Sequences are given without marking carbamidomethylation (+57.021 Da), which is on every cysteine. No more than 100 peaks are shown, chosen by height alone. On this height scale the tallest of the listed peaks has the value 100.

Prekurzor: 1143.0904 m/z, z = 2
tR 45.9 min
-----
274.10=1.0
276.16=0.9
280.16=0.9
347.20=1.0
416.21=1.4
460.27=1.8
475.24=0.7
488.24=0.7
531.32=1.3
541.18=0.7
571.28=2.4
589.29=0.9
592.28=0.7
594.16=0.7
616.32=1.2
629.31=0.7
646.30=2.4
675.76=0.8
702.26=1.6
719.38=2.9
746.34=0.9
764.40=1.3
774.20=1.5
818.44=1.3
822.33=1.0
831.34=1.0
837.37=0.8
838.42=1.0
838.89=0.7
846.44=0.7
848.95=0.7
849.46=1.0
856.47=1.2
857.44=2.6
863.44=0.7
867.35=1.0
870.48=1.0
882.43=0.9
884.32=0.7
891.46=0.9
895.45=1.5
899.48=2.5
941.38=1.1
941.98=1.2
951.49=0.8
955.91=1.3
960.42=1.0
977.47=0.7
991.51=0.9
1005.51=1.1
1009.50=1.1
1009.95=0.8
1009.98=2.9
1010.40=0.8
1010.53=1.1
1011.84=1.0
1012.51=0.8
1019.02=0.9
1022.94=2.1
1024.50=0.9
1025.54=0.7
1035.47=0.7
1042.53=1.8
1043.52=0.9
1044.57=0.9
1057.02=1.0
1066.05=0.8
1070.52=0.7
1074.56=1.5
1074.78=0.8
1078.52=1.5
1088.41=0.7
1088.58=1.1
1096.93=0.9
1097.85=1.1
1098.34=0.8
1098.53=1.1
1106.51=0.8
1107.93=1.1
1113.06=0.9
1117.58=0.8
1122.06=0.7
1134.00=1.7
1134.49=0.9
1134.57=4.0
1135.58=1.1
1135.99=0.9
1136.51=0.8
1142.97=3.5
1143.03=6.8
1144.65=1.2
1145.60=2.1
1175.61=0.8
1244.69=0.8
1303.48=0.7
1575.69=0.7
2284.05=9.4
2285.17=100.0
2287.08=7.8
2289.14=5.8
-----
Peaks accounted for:
ion	m/z
y3 +AEK	347.20
y4 +I	460.27
y5 +A	531.32
y7 +GM	719.38
y8 +V	818.44
y11 +ANA	1074.56
y18 2+	848.95
y19 2+ +T	899.48
b5	488.24
b6 +T	589.29
b7 +G	646.30
b12	1098.53
y21-H2O 2+	991.51
b6-H2O	571.28
b9-H2O	838.42
b10-H2O	895.45
b11-NH3	1024.50
prec-NH3 2+	1134.57
prec	2285.17
y18 2+ isotope	849.46
Putative peptide: GVETTTGPLGQGIANAVGMAIAEK, 90%
Molecular formula: C97H165N27O34S | Precursor mass error: -3.1 ppm | Backbone bonds with an ion: 10 of 23 | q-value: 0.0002 | Neutral mass: 2284.166 Da

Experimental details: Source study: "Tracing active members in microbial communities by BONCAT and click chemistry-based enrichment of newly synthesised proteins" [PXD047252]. Species in the dataset: Saccharomyces cerevisiae and Escherichia coli str. K-12 substr. W3110. Sample details: extract: newly synthesised protein eluate (amino acid-blocked streptavidin beads). Cleaved with trypsin. The peptides were measured on Bruker Daltonics timsTOF series.